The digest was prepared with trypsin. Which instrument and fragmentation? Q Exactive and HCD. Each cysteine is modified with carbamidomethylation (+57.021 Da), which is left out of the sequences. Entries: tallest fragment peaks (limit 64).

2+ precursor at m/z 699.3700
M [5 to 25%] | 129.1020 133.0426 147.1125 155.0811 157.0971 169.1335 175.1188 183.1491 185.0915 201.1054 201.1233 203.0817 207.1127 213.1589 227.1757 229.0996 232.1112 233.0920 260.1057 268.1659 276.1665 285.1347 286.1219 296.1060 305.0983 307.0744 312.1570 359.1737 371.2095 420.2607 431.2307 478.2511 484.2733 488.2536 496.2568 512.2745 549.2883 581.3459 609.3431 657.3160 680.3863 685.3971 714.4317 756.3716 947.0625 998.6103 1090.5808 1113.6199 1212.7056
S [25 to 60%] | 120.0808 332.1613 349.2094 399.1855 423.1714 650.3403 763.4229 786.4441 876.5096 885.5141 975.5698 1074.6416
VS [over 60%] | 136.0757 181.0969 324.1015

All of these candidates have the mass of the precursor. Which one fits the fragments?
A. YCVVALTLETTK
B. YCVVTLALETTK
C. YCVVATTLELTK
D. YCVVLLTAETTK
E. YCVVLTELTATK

Choice D (YCVVLLTAETTK). b and y ions matched to peaks: 8 for A, 8 for B, 6 for C, 11 for D and 7 for E.

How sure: 99%
Ions assigned: 129.10 (y1-H2O+), 133.04 (imm. C(cam)), 136.08 (imm. Y), 147.11 (y1+), 296.11 (a2+), 324.10 (b2+), 349.21 (y3+), 359.17 (internal CVV), 423.17 (b3+), 478.25 (y4+), 549.29 (y5+), 650.34 (y6+), 763.42 (y7+), 876.51 (y8+), 975.57 (y9+), 1074.64 (y10+)